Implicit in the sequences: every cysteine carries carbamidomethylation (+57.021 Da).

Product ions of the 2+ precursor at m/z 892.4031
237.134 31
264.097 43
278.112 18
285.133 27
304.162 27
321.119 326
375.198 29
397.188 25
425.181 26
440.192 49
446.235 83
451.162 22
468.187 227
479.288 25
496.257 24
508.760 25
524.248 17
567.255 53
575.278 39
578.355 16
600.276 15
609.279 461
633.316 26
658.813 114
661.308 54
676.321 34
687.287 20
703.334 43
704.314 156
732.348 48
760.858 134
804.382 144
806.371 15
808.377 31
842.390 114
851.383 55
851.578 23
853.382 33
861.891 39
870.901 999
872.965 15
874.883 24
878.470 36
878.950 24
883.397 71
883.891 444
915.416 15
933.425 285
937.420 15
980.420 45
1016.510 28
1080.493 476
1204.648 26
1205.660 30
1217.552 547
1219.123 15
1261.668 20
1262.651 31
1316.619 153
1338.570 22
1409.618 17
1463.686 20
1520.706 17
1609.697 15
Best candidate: (+43.01)-GYGFVHFETQEAAER
Assignment confidence: near certain, 99%
Alternative assignments: none found
Formula: C79H110N22O26
Calculated monoisotopic mass: 1782.7962 Da
Precursor mass error: -2.5 ppm
Protein's organism: Homo sapiens
Observed mass: 1782.792 Da
Residues the ladder does not order: none
Peak annotations: internal VH = 237.134; b2 = 264.097; internal HF = 285.133; y2 = 304.162; b3 = 321.119; y3 = 375.198; a4 = 440.192; y4 = 446.235; b4 = 468.187; b5 = 567.255; y5 = 575.278; y10-H2O(2+) = 600.276; y10(2+) = 609.279; y11(2+) = 658.813; a6 = 676.321; y6 = 703.334; b6 = 704.314; y12(2+) = 732.348; y13(2+) = 760.858; y7 = 804.382; y14(2+) = 842.390; b7 = 851.383; prec-H2O(2+) = 883.397; prec-NH3(2+) = 883.891; y8-H2O = 915.416; y8 = 933.425; b8 = 980.420; y9 = 1080.493; y10 = 1217.552; y11 = 1316.619; b11 = 1338.570; b12 = 1409.618; y12 = 1463.686; y13 = 1520.706; b14 = 1609.697

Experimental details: Sample origin: Homo sapiens. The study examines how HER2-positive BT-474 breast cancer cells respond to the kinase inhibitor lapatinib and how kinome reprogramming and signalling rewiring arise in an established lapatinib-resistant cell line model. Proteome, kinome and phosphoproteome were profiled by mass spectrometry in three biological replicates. The sample: strain: BT-474; material: cultured breast cancer cells; extract: full proteome, hydrophilic strong anion exchange fractionation; fraction: 21. Protease used: trypsin. Fragment ions were generated by HCD.